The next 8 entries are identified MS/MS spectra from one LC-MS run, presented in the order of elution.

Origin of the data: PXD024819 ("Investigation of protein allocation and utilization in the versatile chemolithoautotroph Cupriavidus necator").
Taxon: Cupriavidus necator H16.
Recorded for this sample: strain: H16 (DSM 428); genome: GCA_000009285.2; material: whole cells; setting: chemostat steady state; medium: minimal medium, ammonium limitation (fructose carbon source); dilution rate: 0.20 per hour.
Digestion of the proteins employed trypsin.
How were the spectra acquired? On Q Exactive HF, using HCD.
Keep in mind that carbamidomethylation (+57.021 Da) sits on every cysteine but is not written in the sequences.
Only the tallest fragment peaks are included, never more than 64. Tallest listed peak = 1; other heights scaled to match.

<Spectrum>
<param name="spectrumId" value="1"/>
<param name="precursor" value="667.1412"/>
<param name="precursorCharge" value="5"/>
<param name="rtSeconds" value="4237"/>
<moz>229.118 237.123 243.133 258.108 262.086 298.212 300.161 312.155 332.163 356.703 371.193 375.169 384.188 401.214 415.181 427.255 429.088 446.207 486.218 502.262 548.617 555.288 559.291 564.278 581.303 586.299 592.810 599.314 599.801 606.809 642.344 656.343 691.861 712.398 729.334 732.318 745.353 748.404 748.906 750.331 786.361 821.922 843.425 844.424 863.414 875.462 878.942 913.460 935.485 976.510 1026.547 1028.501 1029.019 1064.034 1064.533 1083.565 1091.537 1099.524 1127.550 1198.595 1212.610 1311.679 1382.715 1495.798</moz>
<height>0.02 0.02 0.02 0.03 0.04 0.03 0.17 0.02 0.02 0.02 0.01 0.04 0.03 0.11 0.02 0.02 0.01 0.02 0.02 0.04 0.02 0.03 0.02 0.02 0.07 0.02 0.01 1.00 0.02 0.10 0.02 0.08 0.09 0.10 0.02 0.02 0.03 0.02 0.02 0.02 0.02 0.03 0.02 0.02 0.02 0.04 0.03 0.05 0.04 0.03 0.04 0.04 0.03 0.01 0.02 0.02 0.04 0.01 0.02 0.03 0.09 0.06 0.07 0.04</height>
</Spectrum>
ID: LALEGDKGELGEVAIM(+15.99)NLADALDTYIPTPER via the M+1 peak 0.99
Molecular formula: C145H236N36O51S
Intensity explained: 52%
Bonds covered: 20 of 30
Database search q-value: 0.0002
Source protein: Elongation factor Tu (tuf1, Q0K5Z9)
Labelled peaks:
229.12 internal-EV
243.13 internal-LE
258.11 internal-ADA
262.09 internal-M(+15.99)N
298.21 b3
300.16 y5 2+
332.16 internal-AIM(+15.99)
356.70 y6 2+
371.19 internal-ALEG
375.17 internal-IM(+15.99)N
384.19 y3-NH3
401.21 y3
415.18 internal-LEGD
427.26 b4
446.21 internal-AIM(+15.99)N
502.26 y4
606.81 b12 2+
656.34 b13 2+
691.86 b14 2+
712.40 y6
748.40 b15 2+
748.91 b15 2+ isotope
821.92 b16 2+
875.46 y7
878.94 b17 2+
913.46 b9
935.49 b18 2+
976.51 y8
1026.55 b10
1064.03 b21 2+
1064.53 b21 2+ isotope
1083.57 b11
1091.54 y9
1212.61 b12
1311.68 b13
1382.72 b14
1495.80 b15

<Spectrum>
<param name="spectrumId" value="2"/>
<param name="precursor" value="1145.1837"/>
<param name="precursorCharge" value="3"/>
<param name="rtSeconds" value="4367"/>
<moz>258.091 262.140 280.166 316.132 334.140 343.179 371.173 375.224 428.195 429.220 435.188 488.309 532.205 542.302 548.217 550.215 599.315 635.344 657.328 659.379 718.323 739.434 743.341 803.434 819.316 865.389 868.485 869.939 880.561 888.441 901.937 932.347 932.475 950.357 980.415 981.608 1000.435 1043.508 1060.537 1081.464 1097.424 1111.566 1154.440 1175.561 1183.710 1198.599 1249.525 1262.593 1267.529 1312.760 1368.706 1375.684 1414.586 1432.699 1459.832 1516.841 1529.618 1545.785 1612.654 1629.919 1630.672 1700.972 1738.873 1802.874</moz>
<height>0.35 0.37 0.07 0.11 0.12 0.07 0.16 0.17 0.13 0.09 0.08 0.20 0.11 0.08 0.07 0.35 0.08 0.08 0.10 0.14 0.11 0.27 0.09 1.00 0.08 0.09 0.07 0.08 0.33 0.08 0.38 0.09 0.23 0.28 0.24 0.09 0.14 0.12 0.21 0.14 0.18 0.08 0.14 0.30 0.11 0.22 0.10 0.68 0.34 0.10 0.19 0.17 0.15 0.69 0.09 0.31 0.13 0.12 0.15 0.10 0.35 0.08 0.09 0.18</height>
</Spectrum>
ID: FGETDPN(+0.98)GMFGLFDTPCIGLSDQEPAM(+15.99)LIDK via the M+1 peak 0.90
Molecular formula: C150H226N34O52S3
Intensity explained: 79%
Bonds covered: 23 of 30
Source protein: NAD-reducing hydrogenase HoxS subunit alpha (hoxF, P22317)
Labelled peaks:
258.09 internal-PC
262.14 y2
316.13 b3-H2O
334.14 b3
371.17 internal-PCI
375.22 y3
428.20 internal-PCIG
429.22 internal-PAM(+15.99)L
435.19 b4
488.31 y4
532.21 b5-H2O
542.30 internal-PAM(+15.99)LI
548.22 internal-PN(+0.98)GMF
550.22 b5
635.34 y5
657.33 internal-PAM(+15.99)LID
739.43 y7-CH4SO
803.43 y7
819.32 b8
869.94 y16-CH4SO 2+
901.94 y16 2+
932.35 b9-H2O
932.48 y8
950.36 b9
1043.51 y9-NH3
1060.54 y9
1097.42 b10
1111.57 y10-CH4SO
1154.44 b11
1175.56 y10
1198.60 y11-CH4SO
1249.53 b12-H2O
1262.59 y11
1267.53 b12
1368.71 y13-CH4SO
1375.68 y12
1414.59 b13
1432.70 y13
1529.62 b14
1545.79 y14
1612.65 b15-H2O
1630.67 b15
1738.87 y16-CH4SO
1802.87 y16

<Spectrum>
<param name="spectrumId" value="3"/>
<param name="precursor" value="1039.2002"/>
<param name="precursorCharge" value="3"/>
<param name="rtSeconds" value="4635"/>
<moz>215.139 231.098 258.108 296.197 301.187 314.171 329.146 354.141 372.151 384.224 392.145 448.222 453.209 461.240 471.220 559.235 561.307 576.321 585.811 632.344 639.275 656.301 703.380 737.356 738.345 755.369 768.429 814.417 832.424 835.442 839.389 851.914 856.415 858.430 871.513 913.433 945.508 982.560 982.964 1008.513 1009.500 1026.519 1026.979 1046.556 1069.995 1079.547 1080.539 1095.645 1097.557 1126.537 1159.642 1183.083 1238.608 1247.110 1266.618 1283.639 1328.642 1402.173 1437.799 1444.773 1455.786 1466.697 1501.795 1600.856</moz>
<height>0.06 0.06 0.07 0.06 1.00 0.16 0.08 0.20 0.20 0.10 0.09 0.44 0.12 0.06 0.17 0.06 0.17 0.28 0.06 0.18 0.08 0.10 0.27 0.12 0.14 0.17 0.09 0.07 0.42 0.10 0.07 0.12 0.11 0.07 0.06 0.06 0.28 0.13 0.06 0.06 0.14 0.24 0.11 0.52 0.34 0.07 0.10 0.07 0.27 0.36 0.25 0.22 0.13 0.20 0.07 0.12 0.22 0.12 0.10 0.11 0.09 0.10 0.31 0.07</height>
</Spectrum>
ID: ENQVGQVTGLAWTEVGGDLLTIEAAIM(+15.99)PGK via the M+2 peak 0.99
Molecular formula: C136H221N35O46S
Intensity explained: 72%
Bonds covered: 21 of 29
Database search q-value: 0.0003
Source protein: Lon protease (lon, Q0KBK2)
Labelled peaks:
215.14 internal-LT
231.10 internal-TE
301.19 y3
314.17 internal-IEA
329.15 internal-VGGD
354.14 b3-H2O
372.15 b3
384.22 y4-CH4SO
448.22 y4
453.21 b4-H2O
471.22 b4
561.31 y5
632.34 y6
639.28 b6-NH3
656.30 b6
703.38 y7
737.36 b7-H2O
738.35 b7-NH3
755.37 b7
768.43 y8-CH4SO
814.42 y8-H2O
832.42 y8
839.39 b8-NH3
856.42 b8
913.43 b9
945.51 y9
982.56 y10-CH4SO
1008.51 b10-H2O
1009.50 b10-NH3
1026.52 b10
1046.56 y10
1079.55 b11-H2O
1080.54 b11-NH3
1095.65 y11-CH4SO
1097.56 b11
1159.64 y11
1266.62 b12-NH3
1283.64 b12
1437.80 y15-CH4SO
1444.77 y14
1501.80 y15
1600.86 y16

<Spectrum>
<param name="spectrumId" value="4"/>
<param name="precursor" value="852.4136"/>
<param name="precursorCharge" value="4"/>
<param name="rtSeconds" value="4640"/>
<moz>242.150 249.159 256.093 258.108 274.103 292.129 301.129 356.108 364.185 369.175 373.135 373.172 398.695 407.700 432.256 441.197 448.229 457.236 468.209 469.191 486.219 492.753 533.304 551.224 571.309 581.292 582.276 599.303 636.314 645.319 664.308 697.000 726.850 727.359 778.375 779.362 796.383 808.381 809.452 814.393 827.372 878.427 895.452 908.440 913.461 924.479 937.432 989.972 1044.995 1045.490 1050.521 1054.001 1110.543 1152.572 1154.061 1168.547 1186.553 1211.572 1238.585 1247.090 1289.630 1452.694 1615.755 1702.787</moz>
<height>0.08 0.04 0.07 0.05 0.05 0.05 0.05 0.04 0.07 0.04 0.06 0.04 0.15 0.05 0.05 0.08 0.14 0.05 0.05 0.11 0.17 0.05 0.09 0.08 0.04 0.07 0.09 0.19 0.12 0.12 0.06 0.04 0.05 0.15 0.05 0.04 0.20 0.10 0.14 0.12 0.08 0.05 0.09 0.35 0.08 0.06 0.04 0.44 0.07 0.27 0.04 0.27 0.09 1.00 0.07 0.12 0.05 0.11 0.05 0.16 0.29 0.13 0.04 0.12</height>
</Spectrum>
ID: QEDLIQSVADSLQYISYYHPMDYITSLGR via the M+1 peak 0.99
Molecular formula: C152H229N37O50S
Intensity explained: 86%
Bonds covered: 22 of 28
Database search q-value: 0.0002
Source protein: Fumarate hydratase class I (fumA, Q0K8Q6)
Labelled peaks:
242.15 internal-IQ
256.09 internal-ADS-H2O
258.11 b2
274.10 internal-ADS
292.13 internal-QY
301.13 internal-YH
356.11 b3-NH3
364.19 internal-YIS
373.14 b3
373.17 internal-SVAD
432.26 y4
468.21 b4-H2O
469.19 b4-NH3
486.22 b4
533.30 y5
551.22 internal-SYYH
571.31 a5
581.29 b5-H2O
582.28 b5-NH3
599.30 b5
636.31 y11-H2O 2+
645.32 y11 2+
726.85 y12 2+
727.36 b6
796.38 b7-H2O
808.38 y13 2+
809.45 y7
814.39 b7
895.45 b8-H2O
908.44 y15 2+
913.46 b8
924.48 y8
989.97 y16 2+
1045.00 y17-H2O 2+
1045.49 y17-NH3 2+
1054.00 y17 2+
1110.54 y18 2+
1152.57 y10
1154.06 y19 2+
1168.55 b11-H2O
1186.55 b11
1211.57 y20 2+
1238.59 y21-NH3 2+
1247.09 y21 2+
1289.63 y11
1452.69 y12
1615.76 y13
1702.79 y14

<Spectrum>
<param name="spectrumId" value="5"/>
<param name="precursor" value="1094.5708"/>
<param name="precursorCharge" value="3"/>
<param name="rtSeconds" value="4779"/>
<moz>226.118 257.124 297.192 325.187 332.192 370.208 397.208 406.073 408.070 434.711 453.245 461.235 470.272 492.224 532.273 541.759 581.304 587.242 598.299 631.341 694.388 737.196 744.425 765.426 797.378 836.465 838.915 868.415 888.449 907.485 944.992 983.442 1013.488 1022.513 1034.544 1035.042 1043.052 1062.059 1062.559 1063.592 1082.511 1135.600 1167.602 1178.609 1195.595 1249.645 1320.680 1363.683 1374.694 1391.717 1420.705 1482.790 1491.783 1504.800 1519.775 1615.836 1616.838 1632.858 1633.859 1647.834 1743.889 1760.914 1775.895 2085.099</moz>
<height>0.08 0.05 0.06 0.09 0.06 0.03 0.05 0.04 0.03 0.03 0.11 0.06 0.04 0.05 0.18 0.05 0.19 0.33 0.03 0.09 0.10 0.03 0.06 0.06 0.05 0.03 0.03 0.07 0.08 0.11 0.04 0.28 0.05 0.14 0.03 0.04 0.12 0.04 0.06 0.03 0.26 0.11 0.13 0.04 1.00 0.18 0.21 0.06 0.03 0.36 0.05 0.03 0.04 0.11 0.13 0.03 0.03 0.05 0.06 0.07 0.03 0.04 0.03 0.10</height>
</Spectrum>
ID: RDEADPLADVIPAGVQQIAANLDYLVAENAK via the M+2 peak 0.99
Molecular formula: C143H231N39O49
Intensity explained: 89%
Bonds covered: 22 of 30
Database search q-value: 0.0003
Source protein: Predicted methyltransferase (H16_A2574, Q0K8L4)
Labelled peaks:
226.12 internal-PAG
257.12 internal-QQ
325.19 internal-PAGV
332.19 y3
370.21 internal-QQI
397.21 internal-ADPL
434.71 b8 2+
453.25 internal-PAGVQ
461.24 y4
492.22 b9 2+
532.27 y5
541.76 b10 2+
581.30 internal-PAGVQQ
587.24 b5
598.30 b11 2+
631.34 y6
744.43 y7
797.38 b7
868.42 b8
888.45 b17 2+
907.49 y8
944.99 b18 2+
983.44 b9
1022.51 y9
1034.54 y20-NH3 2+
1035.04 y20-NH3 2+ isotope
1043.05 y20 2+
1082.51 b10
1135.60 y10
1167.60 a11
1195.60 b11
1249.65 y11
1320.68 y12
1363.68 b13
1391.72 y13
1420.71 b14
1491.78 a15
1504.80 y14
1519.78 b15
1615.84 y15-NH3
1616.84 y15-NH3 isotope
1632.86 y15
1633.86 y15 isotope
1647.83 b16
1743.89 y16-NH3
1760.91 y16
1775.90 b17
2085.10 y20

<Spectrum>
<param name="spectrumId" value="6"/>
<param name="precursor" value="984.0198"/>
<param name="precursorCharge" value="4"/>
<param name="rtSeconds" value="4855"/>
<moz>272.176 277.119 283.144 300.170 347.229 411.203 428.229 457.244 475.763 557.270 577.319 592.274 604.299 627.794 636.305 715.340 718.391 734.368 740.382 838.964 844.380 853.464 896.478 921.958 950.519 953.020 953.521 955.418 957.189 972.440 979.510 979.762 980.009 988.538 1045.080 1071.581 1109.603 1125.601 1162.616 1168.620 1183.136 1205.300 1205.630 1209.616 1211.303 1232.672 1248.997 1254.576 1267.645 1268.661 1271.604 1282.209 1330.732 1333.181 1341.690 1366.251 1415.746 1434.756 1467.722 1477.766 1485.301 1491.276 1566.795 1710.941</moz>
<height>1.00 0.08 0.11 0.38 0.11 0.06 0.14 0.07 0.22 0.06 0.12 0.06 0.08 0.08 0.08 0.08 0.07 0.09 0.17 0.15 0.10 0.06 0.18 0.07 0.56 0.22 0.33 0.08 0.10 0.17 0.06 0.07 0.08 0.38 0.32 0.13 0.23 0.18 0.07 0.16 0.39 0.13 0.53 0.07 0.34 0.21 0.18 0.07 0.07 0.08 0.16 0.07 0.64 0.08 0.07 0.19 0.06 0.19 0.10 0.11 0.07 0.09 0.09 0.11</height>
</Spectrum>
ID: WLQEYELTHAPVVFELALDALRDTGLPLYTEISK via the M+2 peak 0.99
Molecular formula: C183H280N42O54
Intensity explained: 75%
Bonds covered: 21 of 33
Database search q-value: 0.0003
Source protein: Phenylalanine--tRNA ligase beta subunit (pheT, Q0KBY8)
Labelled peaks:
272.18 a2
277.12 internal-FE
300.17 b2
347.23 y3
411.20 b3-NH3
428.23 b3
475.76 y8 2+
557.27 b4
577.32 y5
592.27 b9-NH3 2+
604.30 internal-PLYTE
627.79 b10-NH3 2+
636.31 b10 2+
734.37 b12 2+
740.38 y6
838.96 y15 2+
853.46 y7
896.48 y16 2+
921.96 b15 2+
950.52 y8
953.02 y17 2+
953.52 y17 2+ isotope
988.54 y18 2+
1045.08 y19 2+
1109.60 y20 2+
1125.60 y30 3+
1168.62 y31 3+
1183.14 y21 2+
1211.30 y32 3+
1232.67 y22 2+
1249.00 y33 3+
1254.58 b10-NH3
1271.60 b10
1282.21 y23 2+
1330.73 y24 2+
1366.25 y25 2+
1467.72 b12
1485.30 y27 2+
1491.28 b26 2+
1566.80 b13

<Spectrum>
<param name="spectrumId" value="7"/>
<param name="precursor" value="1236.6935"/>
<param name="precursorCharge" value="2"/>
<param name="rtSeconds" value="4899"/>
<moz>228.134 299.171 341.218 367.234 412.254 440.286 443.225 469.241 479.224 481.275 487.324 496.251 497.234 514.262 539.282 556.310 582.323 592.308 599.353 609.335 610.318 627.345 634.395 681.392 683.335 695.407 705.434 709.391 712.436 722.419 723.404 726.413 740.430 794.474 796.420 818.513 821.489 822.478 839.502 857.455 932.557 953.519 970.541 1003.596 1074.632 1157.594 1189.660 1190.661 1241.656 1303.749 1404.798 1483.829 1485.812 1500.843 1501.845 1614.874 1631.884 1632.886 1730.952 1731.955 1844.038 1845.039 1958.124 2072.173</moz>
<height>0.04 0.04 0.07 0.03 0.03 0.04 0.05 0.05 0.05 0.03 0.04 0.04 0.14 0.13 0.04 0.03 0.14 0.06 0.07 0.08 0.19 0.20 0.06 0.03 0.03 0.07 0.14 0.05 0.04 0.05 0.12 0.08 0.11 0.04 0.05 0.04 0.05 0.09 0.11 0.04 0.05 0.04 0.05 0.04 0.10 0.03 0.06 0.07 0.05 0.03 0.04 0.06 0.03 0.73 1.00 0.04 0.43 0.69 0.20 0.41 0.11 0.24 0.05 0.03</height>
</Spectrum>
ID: LAGSANLLVMPTLDAANIAFNLLK via the M+2 peak 0.98
Molecular formula: C112H188N28O32S
Intensity explained: 84%
Bonds covered: 13 of 23
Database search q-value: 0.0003
Source protein: Malic enzyme (NADP) (maeB, Q0KCX7)
Labelled peaks:
228.13 internal-NL
299.17 internal-ANL
341.22 internal-NLL
412.25 internal-ANLL
440.29 internal-NLLV
487.32 y4
496.25 b6-H2O
497.23 b6-NH3
514.26 b6
599.35 a7
609.34 b7-H2O
610.32 b7-NH3
627.35 b7
634.40 y5
705.43 y6
712.44 a8
722.42 b8-H2O
723.40 b8-NH3
740.43 b8
818.51 y7
821.49 b9-H2O
822.48 b9-NH3
839.50 b9
932.56 y8
953.52 b10-NH3
970.54 b10
1003.60 y9
1074.63 y10
1189.66 y11
1190.66 y11 isotope
1483.83 y14-NH3
1500.84 y14
1501.85 y14 isotope
1631.88 y15
1632.89 y15 isotope
1730.95 y16
1731.96 y16 isotope
1844.04 y17
1845.04 y17 isotope

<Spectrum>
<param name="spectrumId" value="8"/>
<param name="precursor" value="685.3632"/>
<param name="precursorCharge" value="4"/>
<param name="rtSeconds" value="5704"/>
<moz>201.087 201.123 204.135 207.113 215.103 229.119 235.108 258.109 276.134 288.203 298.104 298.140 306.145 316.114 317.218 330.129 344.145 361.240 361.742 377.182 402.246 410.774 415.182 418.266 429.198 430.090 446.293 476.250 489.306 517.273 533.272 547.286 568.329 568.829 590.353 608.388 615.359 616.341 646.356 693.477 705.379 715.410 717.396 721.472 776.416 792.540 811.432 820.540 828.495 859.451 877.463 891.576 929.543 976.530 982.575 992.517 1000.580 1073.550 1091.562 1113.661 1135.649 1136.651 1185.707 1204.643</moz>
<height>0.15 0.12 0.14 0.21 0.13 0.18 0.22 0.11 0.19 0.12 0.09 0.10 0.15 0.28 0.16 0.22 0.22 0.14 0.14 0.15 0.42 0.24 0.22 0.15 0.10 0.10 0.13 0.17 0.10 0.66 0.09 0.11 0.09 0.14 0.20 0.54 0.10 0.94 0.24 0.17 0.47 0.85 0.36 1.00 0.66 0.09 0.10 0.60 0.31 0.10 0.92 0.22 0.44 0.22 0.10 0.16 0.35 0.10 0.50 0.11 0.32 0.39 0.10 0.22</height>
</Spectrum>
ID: YAAAVGLAFQVVDDILDVTADTATLGK via the M+1 peak 0.99
Molecular formula: C123H197N29O41
Intensity explained: 38%
Bonds covered: 19 of 26
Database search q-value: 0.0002
Source protein: Geranyl transferase (ispA, Q0K859)
Labelled peaks:
201.12 y4-NH3 2+
204.14 y2
207.11 a2
235.11 b2
306.15 b3
317.22 y3
330.13 internal-VDD
344.15 internal-DDI
377.18 b4
418.27 y4
429.20 internal-VVDD
476.25 b5
489.31 y5
533.27 b6
590.35 y6
646.36 b7
705.38 y7
717.40 b8
776.42 y8
859.45 y9-H2O
877.46 y9
976.53 y10
992.52 b10
1073.55 y11-H2O
1091.56 y11
1204.64 y12